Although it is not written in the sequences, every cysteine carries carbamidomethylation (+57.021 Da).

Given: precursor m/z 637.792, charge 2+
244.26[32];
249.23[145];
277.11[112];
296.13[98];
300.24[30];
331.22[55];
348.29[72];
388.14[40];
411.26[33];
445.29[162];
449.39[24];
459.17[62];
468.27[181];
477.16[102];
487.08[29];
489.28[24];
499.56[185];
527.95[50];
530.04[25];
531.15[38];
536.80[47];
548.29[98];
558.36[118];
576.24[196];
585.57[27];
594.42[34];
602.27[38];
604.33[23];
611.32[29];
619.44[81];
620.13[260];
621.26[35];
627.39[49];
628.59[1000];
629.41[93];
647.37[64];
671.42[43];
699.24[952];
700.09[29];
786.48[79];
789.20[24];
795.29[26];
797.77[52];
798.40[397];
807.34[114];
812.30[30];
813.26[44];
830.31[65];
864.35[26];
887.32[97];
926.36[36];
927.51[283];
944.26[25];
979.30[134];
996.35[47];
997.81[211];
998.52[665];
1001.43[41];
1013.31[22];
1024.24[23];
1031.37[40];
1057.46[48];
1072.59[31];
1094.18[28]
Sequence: YLAEVACGDDR(+6)
Chance of being right: 99%
Formula: C46[13C]6H81N15O20S
Share of listed intensity explained: 70%
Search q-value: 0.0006
Protein match: 14-3-3 protein theta (Ywhaq, P68254)
Protein positions: 128-138
Species: Mus musculus
Marked peaks:
628.59 precursor-H2O 2+
699.24 y6
998.52 y9
798.40 y7
927.51 y8
576.24 b5
499.56 y9 2+
468.27 y4
249.23 a2
979.30 b9
558.36 b5-H2O
807.34 b7
277.11 b2
477.16 b4
548.29 a5
296.13 y2
348.29 b3
647.37 b6
459.17 b4-H2O
411.26 y3
700.09 y6 13C
864.35 b8
789.20 b7-H2O

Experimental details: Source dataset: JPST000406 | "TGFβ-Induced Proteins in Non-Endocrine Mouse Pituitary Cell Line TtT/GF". The analysed material came from Mus musculus. Sample conditions: strain: TtT/GF; material: cultured cells; silac mix: vehicle (light) and SB431542 TGFβ receptor I inhibitor (heavy); fraction: fraction 1. The protein sample was treated with trypsin for digestion. Tandem mass spectra were obtained on LTQ Orbitrap. Expect fragment mass errors of up to 0.5 m/z.